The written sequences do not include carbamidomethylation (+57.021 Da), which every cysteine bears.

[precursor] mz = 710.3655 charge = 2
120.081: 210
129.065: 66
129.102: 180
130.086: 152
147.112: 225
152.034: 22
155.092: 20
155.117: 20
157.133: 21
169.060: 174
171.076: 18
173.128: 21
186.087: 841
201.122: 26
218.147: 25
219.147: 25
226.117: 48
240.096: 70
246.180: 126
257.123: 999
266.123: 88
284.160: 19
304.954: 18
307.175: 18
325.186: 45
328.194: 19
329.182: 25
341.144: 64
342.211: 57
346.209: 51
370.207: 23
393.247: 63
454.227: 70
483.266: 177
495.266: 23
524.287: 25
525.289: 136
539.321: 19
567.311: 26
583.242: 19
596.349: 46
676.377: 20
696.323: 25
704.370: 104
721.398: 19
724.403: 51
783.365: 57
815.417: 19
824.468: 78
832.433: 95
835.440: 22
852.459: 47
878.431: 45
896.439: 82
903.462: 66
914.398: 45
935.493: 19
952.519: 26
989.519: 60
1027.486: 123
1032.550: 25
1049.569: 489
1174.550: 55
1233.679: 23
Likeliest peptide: ISTEHQSLMFVK, 99%
Monoisotopic mass: 1418.7228 Da
Explained intensity: 28%
Bond coverage: 9 of 11
Source protein: HORMA domain-containing protein 1 (Hormad1, Q9D5T7)
Residues: 21-32
Neutral mass: 1418.716 Da
Assignments: 147.11 [y1]; 120.08 [imm(F)]; 129.10 [y1-H2O]; 130.09 [y1-NH3]; 246.18 [y2]; 1027.49 [b9]; 896.44 [b8]; 393.25 [y3]; 989.52 [y8]; 783.37 [b7]; 1174.55 [b10]; 724.40 [y6]; 852.46 [y7]; 878.43 [b8-H2O]; 201.12 [b2]; 329.18 [int. QSL]; 696.32 [b6]; 524.29 [y4]; 495.27 [y8^2+]; 835.44 [y7-NH3]; 173.13 [a2]; 284.16 [b3-H2O]
Probably co-isolated: GQALPQDLLHQAK (2+, m/z 709.89): 186.09 [b2]; 218.15 [y2]; 257.12 [b3]; 346.21 [y3]; 370.21 [b4]; 483.27 [y4]; 596.35 [y5]; 952.52 [y8]; 1049.57 [y9]

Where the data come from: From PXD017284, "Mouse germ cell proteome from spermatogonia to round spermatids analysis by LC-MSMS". The specimen is from Mus musculus. Sample conditions: material: male germ cells; fraction: fraction 3. Peptides were generated by digestion with trypsin. Instrument: Q Exactive HF, HCD.